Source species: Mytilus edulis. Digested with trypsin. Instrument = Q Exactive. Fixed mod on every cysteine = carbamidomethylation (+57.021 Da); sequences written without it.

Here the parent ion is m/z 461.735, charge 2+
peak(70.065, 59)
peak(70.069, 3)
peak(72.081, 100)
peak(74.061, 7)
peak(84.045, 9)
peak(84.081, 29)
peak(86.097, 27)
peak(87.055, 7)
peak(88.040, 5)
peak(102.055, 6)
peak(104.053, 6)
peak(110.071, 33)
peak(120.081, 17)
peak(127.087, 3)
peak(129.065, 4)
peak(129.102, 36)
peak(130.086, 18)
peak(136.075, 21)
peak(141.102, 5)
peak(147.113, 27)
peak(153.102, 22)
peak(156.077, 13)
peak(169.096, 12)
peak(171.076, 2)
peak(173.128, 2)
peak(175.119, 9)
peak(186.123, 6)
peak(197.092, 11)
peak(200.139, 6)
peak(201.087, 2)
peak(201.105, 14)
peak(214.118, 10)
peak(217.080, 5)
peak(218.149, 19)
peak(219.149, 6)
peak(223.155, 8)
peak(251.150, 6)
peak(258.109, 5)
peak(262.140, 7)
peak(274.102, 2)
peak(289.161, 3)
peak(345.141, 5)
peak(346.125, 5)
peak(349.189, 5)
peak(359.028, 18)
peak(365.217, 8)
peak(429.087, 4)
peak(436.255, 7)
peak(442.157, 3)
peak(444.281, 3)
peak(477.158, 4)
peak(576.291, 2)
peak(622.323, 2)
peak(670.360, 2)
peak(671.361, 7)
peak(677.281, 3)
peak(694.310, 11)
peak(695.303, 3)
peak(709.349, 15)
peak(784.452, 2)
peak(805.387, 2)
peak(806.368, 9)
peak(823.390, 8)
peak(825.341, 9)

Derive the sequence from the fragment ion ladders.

The precursor has m/z 461.735 and charge 2+, which gives a neutral mass of 921.455 Da.

Reading the y ions from the C-terminus, with water plus a proton (19.018) as the start:
y1 147.113: +128.095 = K
y2 218.149: +71.036 = A
y3 365.217: +147.068 = F
y4 436.255: +71.038 = A
y? 622.323: +186.068 = a gap consistent with W, or A + D, or E + G
y? 709.349: +87.026 = S
y? 823.390: +114.041 = N
Delta mass, final y ion to intact peptide (MH+): 99.07 = V

Sequence with mass gaps: VNS[186.068 Da]AFAK.

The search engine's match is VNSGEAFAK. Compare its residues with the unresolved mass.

- GE: calculated 186.064, observed 186.068
The peptide's calculated mass is 921.456 Da.

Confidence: firm
Fragment ions: imm(V) = 72.081, imm(E-H2O) = 84.045, imm(K-NH3) = 84.081, imm(N) = 87.055, imm(E) = 102.055, imm(F) = 120.081, y1-H2O+ = 129.102, y1-NH3+ = 130.086, y1+ = 147.113, a2+ = 186.123, b2-NH3+ = 197.092, y2-H2O+ = 200.139, b2+ = 214.118, y2+ = 218.149, int GEA = 258.109, int SGE = 274.102, int SGEA = 345.141, y3+ = 365.217, y4+ = 436.255, y6+ = 622.323, y7+ = 709.349, y8-H2O+ = 805.387, y8-NH3+ = 806.368, y8+ = 823.390